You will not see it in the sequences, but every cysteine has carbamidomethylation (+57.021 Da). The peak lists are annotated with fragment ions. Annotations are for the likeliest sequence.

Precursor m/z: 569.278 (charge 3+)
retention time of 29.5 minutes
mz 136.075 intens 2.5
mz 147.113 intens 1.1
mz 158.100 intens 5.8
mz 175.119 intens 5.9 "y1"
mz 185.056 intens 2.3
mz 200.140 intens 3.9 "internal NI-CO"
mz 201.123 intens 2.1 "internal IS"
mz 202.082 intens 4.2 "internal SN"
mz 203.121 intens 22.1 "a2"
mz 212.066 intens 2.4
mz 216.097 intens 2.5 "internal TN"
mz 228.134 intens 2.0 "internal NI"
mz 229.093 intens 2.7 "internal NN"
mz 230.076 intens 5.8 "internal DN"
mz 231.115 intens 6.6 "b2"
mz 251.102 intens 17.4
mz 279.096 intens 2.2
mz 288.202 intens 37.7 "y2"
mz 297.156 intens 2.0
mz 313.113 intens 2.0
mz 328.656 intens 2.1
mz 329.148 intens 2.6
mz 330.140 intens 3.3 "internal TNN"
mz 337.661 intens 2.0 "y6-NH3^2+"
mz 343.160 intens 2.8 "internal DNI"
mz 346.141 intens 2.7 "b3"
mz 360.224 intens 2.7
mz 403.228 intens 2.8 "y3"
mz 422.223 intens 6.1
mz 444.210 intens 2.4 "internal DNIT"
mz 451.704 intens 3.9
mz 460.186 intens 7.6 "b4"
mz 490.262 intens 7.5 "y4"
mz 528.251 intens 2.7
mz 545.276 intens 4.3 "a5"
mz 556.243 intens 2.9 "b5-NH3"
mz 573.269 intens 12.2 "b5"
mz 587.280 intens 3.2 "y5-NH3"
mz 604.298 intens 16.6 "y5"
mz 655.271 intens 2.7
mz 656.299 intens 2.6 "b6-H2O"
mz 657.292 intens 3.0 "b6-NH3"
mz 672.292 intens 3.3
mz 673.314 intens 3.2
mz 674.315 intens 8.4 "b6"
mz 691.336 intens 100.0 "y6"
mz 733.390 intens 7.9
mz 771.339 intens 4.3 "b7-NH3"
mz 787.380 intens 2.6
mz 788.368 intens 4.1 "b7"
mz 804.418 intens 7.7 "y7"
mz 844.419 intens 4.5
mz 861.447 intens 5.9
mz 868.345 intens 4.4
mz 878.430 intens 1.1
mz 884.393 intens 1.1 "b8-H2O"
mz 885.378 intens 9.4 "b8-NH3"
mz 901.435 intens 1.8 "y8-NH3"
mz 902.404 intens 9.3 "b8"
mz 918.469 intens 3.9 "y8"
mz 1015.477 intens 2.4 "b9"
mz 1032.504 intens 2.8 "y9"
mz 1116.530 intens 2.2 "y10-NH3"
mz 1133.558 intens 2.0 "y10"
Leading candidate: MVDNITNNISNSDLR - very high
Modifications: none
Molecular formula: C68H116N22O27S
Calculated monoisotopic mass: 1704.8101 Da
Backbone bonds with an ion: 13 of 14
Taxon: Nezara viridula
Residues whose order the peaks leave open: M1-V2

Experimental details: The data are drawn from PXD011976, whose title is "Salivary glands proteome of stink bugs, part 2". In terms of species, the sample is from Nezara viridula. Conditions of this sample: material: salivary glands; sex and stage: mature female; extract: soluble protein extract, trypsin digest. The proteins underwent trypsin digestion. These spectra were measured on Q Exactive Plus.